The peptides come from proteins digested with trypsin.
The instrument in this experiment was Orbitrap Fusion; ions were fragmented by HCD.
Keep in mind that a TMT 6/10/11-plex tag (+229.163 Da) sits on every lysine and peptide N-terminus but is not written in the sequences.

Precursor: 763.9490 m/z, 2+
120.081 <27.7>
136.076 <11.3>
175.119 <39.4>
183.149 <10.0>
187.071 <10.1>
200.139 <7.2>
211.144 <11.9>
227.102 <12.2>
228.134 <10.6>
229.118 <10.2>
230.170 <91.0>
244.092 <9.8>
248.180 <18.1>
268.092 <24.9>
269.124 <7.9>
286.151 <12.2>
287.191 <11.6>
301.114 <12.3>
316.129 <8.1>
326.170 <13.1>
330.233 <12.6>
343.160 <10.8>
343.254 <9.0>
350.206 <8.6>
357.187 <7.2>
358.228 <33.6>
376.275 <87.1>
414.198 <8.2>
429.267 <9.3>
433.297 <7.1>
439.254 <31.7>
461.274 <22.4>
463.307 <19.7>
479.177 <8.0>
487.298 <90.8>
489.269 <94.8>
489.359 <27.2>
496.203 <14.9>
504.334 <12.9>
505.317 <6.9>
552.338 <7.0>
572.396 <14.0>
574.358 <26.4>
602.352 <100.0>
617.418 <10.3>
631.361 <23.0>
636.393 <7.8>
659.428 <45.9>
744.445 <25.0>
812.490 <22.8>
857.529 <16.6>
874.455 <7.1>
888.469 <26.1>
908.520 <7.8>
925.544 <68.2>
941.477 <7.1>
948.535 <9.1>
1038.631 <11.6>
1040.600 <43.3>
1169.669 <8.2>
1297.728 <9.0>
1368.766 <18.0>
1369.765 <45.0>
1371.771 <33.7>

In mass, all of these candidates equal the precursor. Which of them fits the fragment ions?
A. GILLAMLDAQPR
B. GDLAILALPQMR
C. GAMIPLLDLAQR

The answer is GAMIPLLDLAQR, option C. b and y ions matched to peaks: 2 for A, 2 for B and 11 for C.

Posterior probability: 99%
Explained peaks: 602.35 -> b4; 489.27 -> b3; 230.17 -> whole tag; 487.30 -> y4; 925.54 -> y8; 1040.60 -> b8; 175.12 -> y1; 358.23 -> b2; 439.25 -> internal PLLD; 574.36 -> a4; 812.49 -> b6; 461.27 -> a3; 330.23 -> a2; 286.15 -> y2-NH3; 287.19 -> b1; 1038.63 -> y9; 1169.67 -> y10; 908.52 -> y8-NH3; 357.19 -> y3-NH3; 552.34 -> internal PLLDL